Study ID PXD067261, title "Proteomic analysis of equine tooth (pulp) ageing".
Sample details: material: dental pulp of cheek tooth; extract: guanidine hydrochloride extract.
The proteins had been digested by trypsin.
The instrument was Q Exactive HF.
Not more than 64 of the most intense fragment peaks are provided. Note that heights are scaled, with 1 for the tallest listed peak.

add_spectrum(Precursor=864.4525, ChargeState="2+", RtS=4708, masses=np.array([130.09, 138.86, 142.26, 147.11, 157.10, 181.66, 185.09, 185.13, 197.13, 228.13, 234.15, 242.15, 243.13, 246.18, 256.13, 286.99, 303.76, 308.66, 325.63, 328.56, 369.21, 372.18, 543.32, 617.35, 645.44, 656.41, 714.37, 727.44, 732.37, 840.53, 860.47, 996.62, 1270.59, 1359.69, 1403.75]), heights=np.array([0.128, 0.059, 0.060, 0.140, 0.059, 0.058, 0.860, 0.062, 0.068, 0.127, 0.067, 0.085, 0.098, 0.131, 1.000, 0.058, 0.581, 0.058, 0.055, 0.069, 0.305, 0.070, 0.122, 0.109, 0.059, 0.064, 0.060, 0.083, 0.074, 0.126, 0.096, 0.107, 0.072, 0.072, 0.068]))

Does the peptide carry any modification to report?
Affirmative: acetylation on the N-terminus.

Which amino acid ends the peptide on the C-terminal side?
K (lysine).

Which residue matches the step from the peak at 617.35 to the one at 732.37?
For a gap of 115.02, the match is aspartate (D), with residue mass 115.03.

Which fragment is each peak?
{"147.11": "y1+", "246.18": "y2+", "617.35": "y5+", "732.37": "y6+", "860.47": "y7+", "1359.69": "y11+", "185.09": "b2+", "256.13": "b3+", "369.21": "b4+", "130.09": "y1-NH3+", "714.37": "y6-H2O+", "157.10": "a2+", "228.13": "a3+", "185.13": "internal-AL", "242.15": "internal-LQ", "243.13": "internal-LE", "372.18": "internal-LEE"}

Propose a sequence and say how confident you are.
[Acetyl]-AAALEELQKDLEEVK
Conf.: strong, 90%

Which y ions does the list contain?
y1, y2, y5, y6, y7 and y11.

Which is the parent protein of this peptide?
Calcyclin-binding protein (CACYBP, A0A9L0SIR0), residues 2 to 16.

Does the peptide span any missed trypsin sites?
n = 1; after K9.